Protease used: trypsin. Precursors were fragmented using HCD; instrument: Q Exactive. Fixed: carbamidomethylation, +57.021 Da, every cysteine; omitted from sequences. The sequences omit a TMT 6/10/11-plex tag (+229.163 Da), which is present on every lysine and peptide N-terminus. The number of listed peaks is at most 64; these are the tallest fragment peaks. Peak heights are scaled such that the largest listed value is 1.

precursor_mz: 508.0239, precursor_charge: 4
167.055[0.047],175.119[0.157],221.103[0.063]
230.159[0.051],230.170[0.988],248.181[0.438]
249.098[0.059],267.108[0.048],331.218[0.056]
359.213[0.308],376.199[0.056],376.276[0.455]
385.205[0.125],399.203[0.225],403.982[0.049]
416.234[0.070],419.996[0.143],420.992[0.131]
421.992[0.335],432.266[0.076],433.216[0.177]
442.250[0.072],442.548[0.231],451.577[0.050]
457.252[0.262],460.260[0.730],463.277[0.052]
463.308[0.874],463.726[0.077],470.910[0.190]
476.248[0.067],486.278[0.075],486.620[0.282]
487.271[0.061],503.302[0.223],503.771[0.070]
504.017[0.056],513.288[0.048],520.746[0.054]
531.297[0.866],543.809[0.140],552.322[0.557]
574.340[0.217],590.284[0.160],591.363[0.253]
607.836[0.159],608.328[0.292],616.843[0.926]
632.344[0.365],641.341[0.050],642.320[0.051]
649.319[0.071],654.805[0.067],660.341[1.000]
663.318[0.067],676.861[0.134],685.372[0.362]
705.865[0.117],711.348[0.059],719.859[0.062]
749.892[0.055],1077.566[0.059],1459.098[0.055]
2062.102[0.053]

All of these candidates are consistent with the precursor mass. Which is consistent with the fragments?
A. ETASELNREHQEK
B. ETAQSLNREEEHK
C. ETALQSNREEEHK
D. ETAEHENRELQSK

D; ETAEHENRELQSK.

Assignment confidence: very high
Identified fragments:
376.28  y1
463.31  y2
591.36  y3
552.32  y7^2
616.84  y8^2
685.37  y9^2
457.25  y9^3
749.89  y10^2
359.21  b1
460.26  b2
531.30  b3
660.34  b4
399.20  b5^2
463.73  b6^2
520.75  b7^2
663.32  b9^2
442.55  b9^3
719.86  b10^2
574.34  y3-17
543.81  y7-17^2
607.84  y8-18^2
608.33  y8-17^2
676.86  y9-17^2
442.25  b2-18
513.29  b3-18
590.28  b8-17^2
654.81  b9-17^2
711.35  b10-17^2
331.22  a1
432.27  a2
503.30  a3
632.34  a4
503.77  p-17^4
249.10  EH-18 internal
267.11  EH internal
230.17  whole tag
504.02  p-17^4+i